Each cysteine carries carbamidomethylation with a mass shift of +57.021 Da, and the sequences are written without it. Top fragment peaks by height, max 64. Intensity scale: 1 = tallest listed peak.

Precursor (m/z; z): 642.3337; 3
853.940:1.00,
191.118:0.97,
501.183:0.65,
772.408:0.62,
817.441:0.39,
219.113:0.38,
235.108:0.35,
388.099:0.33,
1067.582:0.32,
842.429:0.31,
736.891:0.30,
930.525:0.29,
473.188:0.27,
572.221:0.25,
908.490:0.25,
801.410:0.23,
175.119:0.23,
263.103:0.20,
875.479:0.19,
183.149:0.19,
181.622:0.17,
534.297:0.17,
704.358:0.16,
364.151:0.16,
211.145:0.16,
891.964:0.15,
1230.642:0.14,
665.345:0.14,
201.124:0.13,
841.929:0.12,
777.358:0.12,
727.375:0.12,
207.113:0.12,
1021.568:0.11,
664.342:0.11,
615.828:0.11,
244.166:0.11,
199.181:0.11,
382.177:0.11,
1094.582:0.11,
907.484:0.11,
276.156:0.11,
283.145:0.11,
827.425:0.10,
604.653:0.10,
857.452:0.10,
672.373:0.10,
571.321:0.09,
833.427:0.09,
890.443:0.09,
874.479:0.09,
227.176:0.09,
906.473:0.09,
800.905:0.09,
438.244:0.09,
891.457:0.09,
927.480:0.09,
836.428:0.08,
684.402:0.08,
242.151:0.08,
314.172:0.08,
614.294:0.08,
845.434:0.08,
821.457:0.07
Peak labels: {"191.118": "a2", "199.181": "int. II-CO", "201.124": "int. IS", "207.113": "int. YA-CO", "219.113": "b2", "227.176": "int. II", "235.108": "int. YA", "276.156": "y2", "314.172": "int. AEL", "364.151": "int. YAE", "382.177": "b3", "534.297": "y9 2+", "615.828": "y10 2+", "672.373": "y11 2+", "704.358": "y6", "736.891": "y12 2+", "772.408": "y13 2+", "817.441": "y7", "845.434": "y14-NH3 2+", "853.940": "y14 2+", "927.480": "y15 2+", "930.525": "y8", "1067.582": "y9", "1230.642": "y10"}
Ranked matches:
#1 AFYAELYHIISNNLEK - 99%
Modifications: none
Calculated monoisotopic mass: 1923.9731 Da
Error: +3.2 ppm
Matched intensity: 51%
Cleavages seen: 11 of 15
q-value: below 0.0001
Protein: Proteasome activator complex subunit 2 (Psme2, G3HDE3)
Position in protein: 211-226
Neutral mass: 1923.979 Da

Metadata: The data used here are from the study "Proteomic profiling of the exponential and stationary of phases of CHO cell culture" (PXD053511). The sample is from Cricetulus griseus. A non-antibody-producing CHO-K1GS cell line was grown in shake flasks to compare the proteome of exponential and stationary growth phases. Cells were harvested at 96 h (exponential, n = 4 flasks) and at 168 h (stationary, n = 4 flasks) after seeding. Recorded for this sample: strain: CHO-K1GS (non-antibody producing); material: cell pellet; medium: CD FortiCHO with 4 mM L-glutamine; treatment: cycloheximide before harvest; dose: 100 µg/ml for 5 min; time: 96 h (exponential phase). The protein sample was treated with trypsin for digestion. Tandem mass spectra were obtained on Orbitrap Eclipse by means of HCD fragmentation.